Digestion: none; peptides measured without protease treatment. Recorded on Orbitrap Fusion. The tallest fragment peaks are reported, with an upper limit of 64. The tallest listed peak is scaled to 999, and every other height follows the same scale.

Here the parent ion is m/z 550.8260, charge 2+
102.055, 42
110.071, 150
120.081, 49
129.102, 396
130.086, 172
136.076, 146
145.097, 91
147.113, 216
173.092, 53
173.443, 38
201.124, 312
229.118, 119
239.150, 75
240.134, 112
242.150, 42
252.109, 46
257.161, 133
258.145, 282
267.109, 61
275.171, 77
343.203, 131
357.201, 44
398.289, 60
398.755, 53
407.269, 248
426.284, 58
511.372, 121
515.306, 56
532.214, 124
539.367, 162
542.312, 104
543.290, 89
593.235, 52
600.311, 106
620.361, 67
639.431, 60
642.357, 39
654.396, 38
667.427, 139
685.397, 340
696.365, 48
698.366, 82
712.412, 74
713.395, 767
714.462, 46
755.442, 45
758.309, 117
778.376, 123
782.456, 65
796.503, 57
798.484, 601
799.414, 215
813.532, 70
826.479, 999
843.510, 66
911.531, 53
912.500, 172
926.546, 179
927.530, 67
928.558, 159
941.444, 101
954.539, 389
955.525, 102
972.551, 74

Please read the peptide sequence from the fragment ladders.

The precursor, m/z 550.8260 with charge state 2+, has neutral mass 1099.637 Da.

The y ladder begins at 19.018 (water plus a proton) and is read from the C-terminus:
y1 147.113: +128.095 = K
y2 275.171: +128.058 = Q
y? 714.462: +439.291 = an open gap
y? 813.532: +99.070 = V
y? 928.558: +115.026 = D
Step from the last y ion to MH+: 172.09 = a gap that may be A + T (this step gives no order)

In the b series, reading runs from the N-terminus and begins at a proton (1.007):
b2 173.092: +172.085 = a gap that may be A + T (this step gives no order)
b? 543.290: +370.198 = an open gap
b? 600.311: +57.021 = G
b? 713.395: +113.084 = L/I
b? 826.479: +113.084 = L/I
b? 954.539: +128.060 = Q
The gap from the last b ion to the whole peptide (MH+, less water) is 128.10, which corresponds to K

From b 543.290, y 714.462 and the neutral mass: 156.10 = R

The steps fix [172.085]DVRGLLQK, where a mass stands for residues that they leave open. L is written for L/I.

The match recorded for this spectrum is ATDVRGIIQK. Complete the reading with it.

172.085: AT, 172.085 by calculation
The peptide's calculated mass is 1099.635 Da.

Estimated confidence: very high, 99%
Matched peaks:
- y1-H2O, 129.102
- y1-NH3, 130.086
- a2, 145.097
- y1, 147.113
- b2, 173.092
- int(IQ), 242.150
- y2-H2O, 257.161
- y2-NH3, 258.145
- y2, 275.171
- b7(2+), 357.201
- y7-NH3(2+), 398.755
- y7(2+), 407.269
- int(VRGI), 426.284
- y9(2+), 515.306
- parent-NH3(2+), 542.312
- b5, 543.290
- b6, 600.311
- a7, 685.397
- b7-NH3, 696.365
- b7, 713.395
- y6, 714.462
- y7-NH3, 796.503
- a8, 798.484
- y7, 813.532
- b8, 826.479
- y8-NH3, 911.531
- a9, 926.546
- y8, 928.558
- b9, 954.539